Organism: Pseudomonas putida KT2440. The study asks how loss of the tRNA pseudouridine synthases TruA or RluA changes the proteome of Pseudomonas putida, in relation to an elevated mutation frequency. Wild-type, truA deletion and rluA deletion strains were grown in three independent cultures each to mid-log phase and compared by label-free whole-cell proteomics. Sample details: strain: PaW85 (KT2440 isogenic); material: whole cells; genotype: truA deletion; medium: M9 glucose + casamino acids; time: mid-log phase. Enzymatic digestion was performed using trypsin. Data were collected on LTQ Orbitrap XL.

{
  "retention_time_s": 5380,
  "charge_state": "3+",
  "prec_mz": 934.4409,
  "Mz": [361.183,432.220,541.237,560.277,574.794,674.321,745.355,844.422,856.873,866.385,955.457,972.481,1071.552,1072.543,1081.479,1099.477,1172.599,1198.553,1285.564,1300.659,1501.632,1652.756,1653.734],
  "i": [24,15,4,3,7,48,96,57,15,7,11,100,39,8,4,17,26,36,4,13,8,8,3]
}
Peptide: EAVHTMNTSQVSSEQTVQVANQAGER
Certainty: 99%
Lower-ranked matches: nothing close
Calculated mass: 2800.3046 Da | Error: -1.3 ppm | Intensity explained: 95% | Bonds covered: 13 of 25 | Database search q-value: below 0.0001 | Residues whose order the peaks leave open: E1-Q10, S13-E14, G24-R26
Fragment annotation: {"972.481": "y9", "745.355": "y7", "844.422": "y8", "674.321": "y6", "1071.552": "y10", "1198.553": "b11", "1172.599": "y11", "361.183": "y3", "1099.477": "b10", "856.873": "b16-H2O++", "432.220": "y4", "1300.659": "y12", "955.457": "y9-NH3", "1501.632": "b14", "866.385": "b8-H2O", "1285.564": "b12", "1081.479": "b10-H2O", "541.237": "b10-H2O++", "560.277": "y5"}